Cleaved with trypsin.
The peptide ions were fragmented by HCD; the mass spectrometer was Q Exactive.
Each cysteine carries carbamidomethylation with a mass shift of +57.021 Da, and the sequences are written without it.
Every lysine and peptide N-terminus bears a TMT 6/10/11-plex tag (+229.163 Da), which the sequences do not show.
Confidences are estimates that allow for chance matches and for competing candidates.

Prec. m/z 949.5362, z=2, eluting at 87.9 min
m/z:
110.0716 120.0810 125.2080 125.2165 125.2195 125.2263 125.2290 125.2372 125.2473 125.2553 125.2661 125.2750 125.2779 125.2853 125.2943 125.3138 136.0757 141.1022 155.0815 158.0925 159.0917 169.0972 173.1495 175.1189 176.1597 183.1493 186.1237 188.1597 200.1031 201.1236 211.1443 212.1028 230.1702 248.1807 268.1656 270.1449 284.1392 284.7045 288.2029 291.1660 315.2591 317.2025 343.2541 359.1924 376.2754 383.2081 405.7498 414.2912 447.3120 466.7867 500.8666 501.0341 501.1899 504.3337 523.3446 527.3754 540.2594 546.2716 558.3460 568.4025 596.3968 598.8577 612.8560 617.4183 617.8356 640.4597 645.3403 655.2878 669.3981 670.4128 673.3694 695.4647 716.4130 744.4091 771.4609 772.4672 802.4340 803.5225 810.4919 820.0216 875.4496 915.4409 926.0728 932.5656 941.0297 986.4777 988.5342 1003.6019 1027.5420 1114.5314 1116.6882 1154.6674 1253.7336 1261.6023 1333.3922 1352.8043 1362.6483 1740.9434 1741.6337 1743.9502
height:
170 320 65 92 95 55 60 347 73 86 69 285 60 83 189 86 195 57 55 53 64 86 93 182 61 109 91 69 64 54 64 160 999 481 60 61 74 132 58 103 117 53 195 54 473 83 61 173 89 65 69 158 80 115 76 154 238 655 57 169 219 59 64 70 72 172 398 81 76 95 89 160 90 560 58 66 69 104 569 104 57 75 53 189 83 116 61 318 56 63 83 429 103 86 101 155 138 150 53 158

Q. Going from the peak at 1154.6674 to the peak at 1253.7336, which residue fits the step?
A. The peaks are 99.0662 apart, matching valine (V) with residue mass 99.0684.

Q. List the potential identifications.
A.
- SNDVVPWVLNAVLSR	confident

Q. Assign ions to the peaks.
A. 158.09 y1-NH3+ | 159.09 immonium W | 175.12 y1+ | 230.17 intact tag | 317.20 b1+ | 546.27 b3+ | 645.34 b4+ | 716.41 a5+ | 744.41 b5+ | 772.47 y7+ | 941.03 precursor-NH3++ | 1027.54 b7+ | 1154.67 y10+ | 1253.73 y11+ | 1352.80 y12+

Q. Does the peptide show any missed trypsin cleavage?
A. Zero missed sites.